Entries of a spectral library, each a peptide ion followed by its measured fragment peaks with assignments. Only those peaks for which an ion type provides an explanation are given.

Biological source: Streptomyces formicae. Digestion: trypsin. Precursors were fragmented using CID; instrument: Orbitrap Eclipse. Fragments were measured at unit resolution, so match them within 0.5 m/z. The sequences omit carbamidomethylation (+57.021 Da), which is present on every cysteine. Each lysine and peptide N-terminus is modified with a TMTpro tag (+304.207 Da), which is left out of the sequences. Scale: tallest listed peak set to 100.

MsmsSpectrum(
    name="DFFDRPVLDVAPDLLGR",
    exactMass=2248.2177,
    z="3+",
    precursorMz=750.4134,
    mz=np.array([458.34, 493.23, 705.36, 710.95, 741.42, 790.41, 829.39, 840.52, 896.46, 915.49, 953.15, 1038.46, 1264.69]),
    int=np.array([62, 20, 100, 78, 33, 24, 36, 72, 95, 44, 21, 23, 20]),
    ion=["y4", "b5²⁺", "b9²⁺", "y13²⁺", "y7", "b11²⁺", "b4", "y8", "b13²⁺", "y16²⁺", "b14²⁺", "b16²⁺", "y12"]
)
Conf.: 0.99

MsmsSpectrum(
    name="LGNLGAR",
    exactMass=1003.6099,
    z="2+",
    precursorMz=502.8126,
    mz=np.array([158.05, 175.04, 286.13, 303.21, 390.29, 418.32, 493.76, 587.35, 589.34, 702.45, 759.65, 830.59, 831.55]),
    int=np.array([5, 16, 9, 5, 5, 24, 100, 33, 25, 34, 11, 41, 8]),
    ion=["y1-NH3", "y1", "y3-NH3", "y3", "a1", "b1", "p-H2O²⁺", "y6", "b3", "b4", "b5", "b6", "b6 iso1"]
)
Conf.: 0.90